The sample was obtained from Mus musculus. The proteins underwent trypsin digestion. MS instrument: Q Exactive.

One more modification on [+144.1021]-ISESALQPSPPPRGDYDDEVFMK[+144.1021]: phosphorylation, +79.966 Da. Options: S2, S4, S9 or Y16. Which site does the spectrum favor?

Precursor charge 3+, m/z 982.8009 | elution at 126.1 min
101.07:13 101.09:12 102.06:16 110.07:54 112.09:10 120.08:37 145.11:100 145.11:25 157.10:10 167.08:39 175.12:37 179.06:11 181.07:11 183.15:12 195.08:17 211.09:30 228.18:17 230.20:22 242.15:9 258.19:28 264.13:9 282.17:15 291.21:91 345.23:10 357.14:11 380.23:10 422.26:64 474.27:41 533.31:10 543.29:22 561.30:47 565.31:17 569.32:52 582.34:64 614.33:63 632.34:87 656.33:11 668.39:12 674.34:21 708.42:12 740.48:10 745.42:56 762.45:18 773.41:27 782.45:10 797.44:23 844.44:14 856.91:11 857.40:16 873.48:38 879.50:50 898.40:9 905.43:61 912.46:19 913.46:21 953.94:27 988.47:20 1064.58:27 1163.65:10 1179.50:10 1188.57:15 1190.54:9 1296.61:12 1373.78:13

The ions b4 at 561.30, b5 at 632.34 and b6 at 745.42 fit S9 and not S4. Checked against b4 at 561.30, b5 at 632.34 and b6 at 745.42: S9 fits, no fit for S2. Take y13++ at 856.91 and y14++ at 905.43: this evidence fits S9 and not Y16. The modification sits at S9, so the peptide is [+144.1021]-ISESALQPS[+79.9663]PPPRGDYDDEVFMK[+144.1021].

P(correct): 0.99
Interpreted peaks:
ion	m/z
whole tag	145.11
y1	291.21
b5	632.34
y2	422.26
b5-H2O	614.33
y14++	905.43
b6	745.42
y3	569.32
b4	561.30
b3	474.27
b7	873.48
immonium F	120.08
b1	258.19
y5	797.44
b4-H2O	543.29
a1	230.20
y6 isotope	913.46
y16-H3PO4++	988.47
y6	912.46
y13++ isotope	857.40
immonium E	102.06
immonium Q	101.07
y4	668.39
y13++	856.91
immonium R-NH3	112.09
b2	345.23
a4	533.31
int. LQ	242.15